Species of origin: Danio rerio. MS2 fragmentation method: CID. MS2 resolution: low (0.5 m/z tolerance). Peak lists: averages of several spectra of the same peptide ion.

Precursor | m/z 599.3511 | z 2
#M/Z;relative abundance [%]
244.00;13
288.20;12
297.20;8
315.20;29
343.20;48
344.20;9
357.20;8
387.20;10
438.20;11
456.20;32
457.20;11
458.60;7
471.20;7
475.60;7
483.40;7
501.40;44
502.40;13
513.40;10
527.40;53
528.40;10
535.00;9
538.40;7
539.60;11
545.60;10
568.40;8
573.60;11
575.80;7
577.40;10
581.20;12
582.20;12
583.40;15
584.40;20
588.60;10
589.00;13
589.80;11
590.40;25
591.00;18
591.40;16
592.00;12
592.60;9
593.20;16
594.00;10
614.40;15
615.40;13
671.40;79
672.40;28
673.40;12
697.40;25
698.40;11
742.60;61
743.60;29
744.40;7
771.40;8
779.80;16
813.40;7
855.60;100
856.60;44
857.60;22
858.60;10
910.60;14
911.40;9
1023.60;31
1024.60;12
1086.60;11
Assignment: DAGVLAGLNVLR
Match probability: 99%
Could also be: none
Calculated mass: 1196.6877 Da
Explained intensity: 67%
Bond coverage: 9 of 11
Stretches of unproven order: D1-G3
Annotation:
  288.20 y2
  387.20 y3
  501.40 y4
  614.40 y5
  671.40 y6
  742.60 y7
  855.60 y8
  244.00 b3
  343.20 b4
  456.20 b5
  527.40 b6
  584.40 b7
  697.40 b8
  910.60 b10
  1023.60 b11
  483.40 y4-H2O
  438.20 b5-H2O
  315.20 a4
  590.40 prec-H2O++
  457.20 b5 M+1
  502.40 y4 M+1
  528.40 b6 M+1
  672.40 y6 M+1
  698.40 b8 M+1
  743.60 y7 M+1
  856.60 y8 M+1
  911.40 b10 M+1
  1024.60 b11 M+1